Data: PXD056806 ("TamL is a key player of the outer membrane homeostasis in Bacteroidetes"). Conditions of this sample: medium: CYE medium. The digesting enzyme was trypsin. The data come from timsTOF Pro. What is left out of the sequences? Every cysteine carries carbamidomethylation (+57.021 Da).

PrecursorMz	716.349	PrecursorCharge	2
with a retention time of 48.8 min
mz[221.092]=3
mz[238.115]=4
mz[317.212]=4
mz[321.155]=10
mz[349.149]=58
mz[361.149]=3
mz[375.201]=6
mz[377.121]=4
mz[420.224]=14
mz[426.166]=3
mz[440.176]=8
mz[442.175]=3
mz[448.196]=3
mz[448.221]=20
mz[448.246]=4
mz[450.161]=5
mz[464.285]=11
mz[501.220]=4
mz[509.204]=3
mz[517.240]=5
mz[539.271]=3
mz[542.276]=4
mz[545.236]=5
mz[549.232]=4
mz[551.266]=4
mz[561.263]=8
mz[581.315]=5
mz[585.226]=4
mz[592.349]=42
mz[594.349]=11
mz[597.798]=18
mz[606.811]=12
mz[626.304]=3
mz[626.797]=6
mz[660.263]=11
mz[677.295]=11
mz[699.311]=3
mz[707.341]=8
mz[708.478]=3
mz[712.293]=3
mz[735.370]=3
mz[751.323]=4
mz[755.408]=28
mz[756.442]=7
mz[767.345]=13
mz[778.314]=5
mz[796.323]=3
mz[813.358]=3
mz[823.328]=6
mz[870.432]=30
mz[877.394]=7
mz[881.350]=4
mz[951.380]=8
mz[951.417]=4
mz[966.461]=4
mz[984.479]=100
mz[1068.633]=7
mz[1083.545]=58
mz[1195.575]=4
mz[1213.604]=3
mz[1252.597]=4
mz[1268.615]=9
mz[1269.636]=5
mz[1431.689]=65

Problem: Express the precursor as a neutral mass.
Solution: 1430.683 Da, calculated as (m/z − 1.00728) × 2.

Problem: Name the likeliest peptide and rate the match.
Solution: YGQVNDYGAFVAK
P(correct): 0.99

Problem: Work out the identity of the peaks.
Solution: 221.092 -> b_2, 321.155 -> a_3, 349.149 -> b_3, 375.201 -> internal GAFV, 420.224 -> a_4, 448.221 -> b_4, 450.161 -> internal NDYG, 464.285 -> y_4, 542.276 -> y_10++, 545.236 -> b_5-NH3, 592.349 -> y_6, 597.798 -> y_11-NH3++, 626.304 -> y_12-NH3++, 660.263 -> b_6-NH3, 677.295 -> b_6, 707.341 -> prec-H2O++, 755.408 -> y_7, 823.328 -> b_7-NH3, 870.432 -> y_8, 951.380 -> b_9-NH3, 966.461 -> y_9-H2O, 984.479 -> y_9, 1083.545 -> y_10, 1268.615 -> y_12, 1431.689 -> prec

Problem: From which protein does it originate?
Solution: Glycine dehydrogenase (decarboxylating) (gcvP, A5FMT0), residues 219 to 231.